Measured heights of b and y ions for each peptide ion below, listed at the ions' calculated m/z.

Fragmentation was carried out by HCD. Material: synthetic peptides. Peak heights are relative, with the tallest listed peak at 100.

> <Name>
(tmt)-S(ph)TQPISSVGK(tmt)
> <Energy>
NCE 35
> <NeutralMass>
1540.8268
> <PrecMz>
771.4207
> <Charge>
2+
Mass             intensity [%]    Annotation
376.2757         34               y1+
397.1686         22               b1+
433.2972         63               y2+
458.7869         5                y7++
498.2162         3                b2+
532.3656         21               y3+
619.3976         27               y4+
626.2748         24               b3+
706.4297         54               y5+
819.5137         7                y6+
836.4117         4                b5+
916.5665         100              y7+
1044.6251        7                y8+
1145.6727        10               y9+
END

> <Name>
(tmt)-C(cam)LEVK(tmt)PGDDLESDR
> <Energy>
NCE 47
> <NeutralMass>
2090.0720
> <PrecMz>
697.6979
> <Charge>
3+
Mass             intensity [%]    Annotation
175.1190         100              y1+
290.1459         7                y2+
377.1779         25               y3+
390.2009         51               b1+
503.2849         15               b2+
506.2205         3                y4+
544.8306         6                b5++
619.3046         24               y5+
632.3275         36               b3+
679.3812         2                b8++
731.3959         9                b4+
734.3315         12               y6+
736.8946         4                b9++
849.3585         1                y7+
906.3799         2                y8+
1003.4327        7                y9+
END

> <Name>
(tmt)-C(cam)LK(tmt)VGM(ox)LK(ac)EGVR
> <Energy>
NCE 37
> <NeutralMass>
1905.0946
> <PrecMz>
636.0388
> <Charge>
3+
Mass             intensity [%]    Annotation
175.1190         100              y1+
274.1874         3                y2+
331.2088         88               y3+
390.2009         47               b1+
430.7751         63               b3++
460.2514         15               y4+
480.3093         40               b4++
503.2849         16               b2+
508.8200         32               b5++
582.3377         21               b6++
630.3569         38               y5+
638.8797         13               b7++
702.4157         12               y10++
723.9325         15               b8++
743.4410         26               y6+
788.4538         10               b9++
816.9645         10               b10++
866.4987         7                b11++
END

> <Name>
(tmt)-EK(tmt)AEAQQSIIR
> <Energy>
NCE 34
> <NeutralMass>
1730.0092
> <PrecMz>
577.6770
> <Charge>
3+
Mass             intensity [%]    Annotation
175.1190         100              y1+
288.2030         7                y2+
358.7390         16               b2++
359.2128         12               b1+
394.2575         16               b3++
401.2871         4                y3+
458.7788         68               b4++
488.3191         15               y4+
494.2974         34               b5++
558.3267         69               b6++
616.3777         12               y5+
622.3560         50               b7++
665.8720         91               b8++
686.9091         25               y10++
722.4140         47               b9++
744.4363         9                y6+
778.9561         25               b10++
815.4734         18               y7+
944.5160         4                y8+
1015.5531        6                y9+
END

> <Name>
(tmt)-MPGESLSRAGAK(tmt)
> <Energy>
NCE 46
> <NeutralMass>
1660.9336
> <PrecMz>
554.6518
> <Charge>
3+
Mass             intensity [%]    Annotation
288.1894         2                y4++
361.2107         100              b1+
366.2399         4                y5++
376.2757         53               y1+
409.7559         4                y6++
447.3128         17               y2+
458.2635         3                b2+
466.2979         3                y7++
504.3343         54               y3+
509.8140         14               y8++
515.2849         23               b3+
544.2920         2                b8++
574.3353         5                y9++
575.3714         57               y4+
602.8460         6                y10++
644.3275         40               b4+
651.3724         44               y11++
731.3596         35               b5+
844.4436         7                b6+
1018.6207        2                y8+
1204.6847        4                y10+
1301.7374        5                y11+
END

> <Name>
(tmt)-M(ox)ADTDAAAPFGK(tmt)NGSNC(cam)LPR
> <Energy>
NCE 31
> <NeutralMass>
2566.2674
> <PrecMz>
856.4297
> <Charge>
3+
Mass             intensity [%]    Annotation
272.1717         14               y2+
563.2697         14               b3+
779.3443         29               b5+
788.4168         86               y12++
823.9354         29               y13++
894.9725         100              y15++
921.4185         14               b7+
952.4860         14               y16++
992.4556         29               b8+
1003.0098        57               y17++
1060.5232        14               y18++
1096.0417        29               y19++
1575.8263        14               y12+
END

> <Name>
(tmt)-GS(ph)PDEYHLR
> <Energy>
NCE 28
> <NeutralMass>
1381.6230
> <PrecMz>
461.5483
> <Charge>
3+
Mass             intensity [%]    Annotation
175.1190         26               y1+
213.1346         100              y3++
287.1917         4                b1+
288.2030         44               y2+
294.6663         53               y4++
359.1876         24               y5++
416.7010         4                y6++
425.2619         85               y3+
454.1900         33               b2+
465.2274         61               y7++
548.2209         5                b7++
548.7266         2                y8++
588.3253         42               y4+
666.2697         29               b4+
717.3679         18               y5+
795.3123         17               b5+
832.3948         9                y6+
958.3757         4                b6+
END

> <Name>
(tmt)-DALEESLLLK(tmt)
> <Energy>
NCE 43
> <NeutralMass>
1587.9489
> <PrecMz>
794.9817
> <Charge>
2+
Mass             intensity [%]    Annotation
345.1971         100              b1+
376.2757         76               y1+
416.2343         77               b2+
489.3598         47               y2+
529.3184         47               b3+
602.4438         26               y3+
658.3609         48               b4+
715.5280         10               y4+
787.4035         47               b5+
802.5599         13               y5+
874.4355         60               b6+
931.6025         8                y6+
987.5196         26               b7+
1060.6451        6                y7+
1100.6036        16               b8+
1173.7292        2                y8+
1213.6877        3                b9+
1244.7664        3                y9+
END

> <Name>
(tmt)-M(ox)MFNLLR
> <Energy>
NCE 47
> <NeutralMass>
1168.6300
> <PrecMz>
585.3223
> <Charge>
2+
Mass             intensity [%]    Annotation
175.1190         100              y1+
288.2030         9                y2+
377.2056         11               b1+
401.2871         8                y3+
508.2461         5                b2+
515.3300         5                y4+
655.3145         3                b3+
662.3984         7                y5+
769.3574         5                b4+
793.4389         11               y6+
END

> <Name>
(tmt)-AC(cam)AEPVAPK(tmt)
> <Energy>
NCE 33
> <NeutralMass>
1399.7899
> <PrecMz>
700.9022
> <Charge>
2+
Mass             intensity [%]    Annotation
301.2073         22               b1+
376.2757         15               y1+
461.2380         16               b2+
473.3285         100              y2+
532.2751         20               b3+
544.3656         32               y3+
643.4340         3                y4+
661.3177         85               b4+
740.4868         68               y5+
758.3704         6                b5+
857.4388         23               b6+
869.5294         6                y6+
928.4760         46               b7+
940.5665         6                y7+
1100.5972        7                y8+
END

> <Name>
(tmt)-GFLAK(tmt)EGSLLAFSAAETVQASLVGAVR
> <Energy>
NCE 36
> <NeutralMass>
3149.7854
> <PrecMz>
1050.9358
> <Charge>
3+
Mass             intensity [%]    Annotation
175.1190         10               y1+
274.1874         2                y2+
287.1917         3                b1+
345.2245         2                y3+
402.2459         12               y4+
434.2601         6                b2+
488.3232         5                b5++
501.3144         5                y5+
547.3442         6                b3+
552.8445         12               b6++
581.3552         5                b7++
614.3984         4                y6+
618.3813         5                b4+
624.8713         32               b8++
681.4133         59               b9++
701.4304         12               y7+
737.9553         82               b10++
772.4676         20               y8+
773.4739         100              b11++
847.0081         38               b12++
890.5241         35               b13++
900.5261         30               y9+
926.0427         20               b14++
961.5612         23               b15++
975.6392         3                b5+
999.5945         19               y10+
1026.0825        22               b16++
1076.6063        12               b17++
1100.6422        26               y11+
1104.6818        4                b6+
1126.1405        4                b18++
1161.7032        2                b7+
1190.1698        6                b19++
1225.6884        3                b20++
1229.6848        26               y12+
1248.7352        4                b8+
1267.2130        2                y23++
1269.2045        2                b21++
1300.7219        31               y13+
1302.7316        4                y24++
1325.7465        1                b22++
1359.2736        2                y25++
1361.8193        5                b9+
1371.7590        22               y14+
1375.2806        2                b23++
1432.8077        2                y26++
1458.7911        33               y15+
1474.9033        6                b10+
1488.8441        4                b26++
1545.9404        5                b11+
1605.8595        20               y16+
1676.8966        16               y17+
1693.0089        3                b12+
1789.9807        6                y18+
END